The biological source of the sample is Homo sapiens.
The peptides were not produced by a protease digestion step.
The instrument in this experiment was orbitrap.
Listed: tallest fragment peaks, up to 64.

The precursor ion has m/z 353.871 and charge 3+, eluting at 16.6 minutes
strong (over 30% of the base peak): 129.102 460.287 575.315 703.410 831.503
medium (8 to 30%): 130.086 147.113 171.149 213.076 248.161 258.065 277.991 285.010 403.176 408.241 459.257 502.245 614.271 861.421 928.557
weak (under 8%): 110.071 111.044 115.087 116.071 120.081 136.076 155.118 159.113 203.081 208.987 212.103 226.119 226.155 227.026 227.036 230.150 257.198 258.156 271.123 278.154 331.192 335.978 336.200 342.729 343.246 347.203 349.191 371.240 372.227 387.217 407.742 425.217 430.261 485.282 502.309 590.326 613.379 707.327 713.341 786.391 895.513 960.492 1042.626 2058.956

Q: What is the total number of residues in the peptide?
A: It contains 9 residues.

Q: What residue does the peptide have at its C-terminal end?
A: L/I, that is, leucine or isoleucine.

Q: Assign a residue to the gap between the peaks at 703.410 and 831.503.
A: A gap of 128.093 fits lysine (K), residue mass 128.095.

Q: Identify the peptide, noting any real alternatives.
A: MPKKDARTL - 0.99

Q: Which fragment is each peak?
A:
y3-H2O	371.240
y3-NH3	372.227
y7-NH3(2+)	407.742
y4	460.287
y5	575.315
y6	703.410
y7	831.503
y8	928.557

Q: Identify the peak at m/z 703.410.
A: For m/z 703.410, the assignment is y6: the last 6 residues (KDARTL), charge 1+.

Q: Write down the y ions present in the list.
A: y4, y5, y6, y7 and y8.

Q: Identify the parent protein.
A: General transcription factor IIE subunit 1 (GTF2E1, P29083), residues 168 to 176.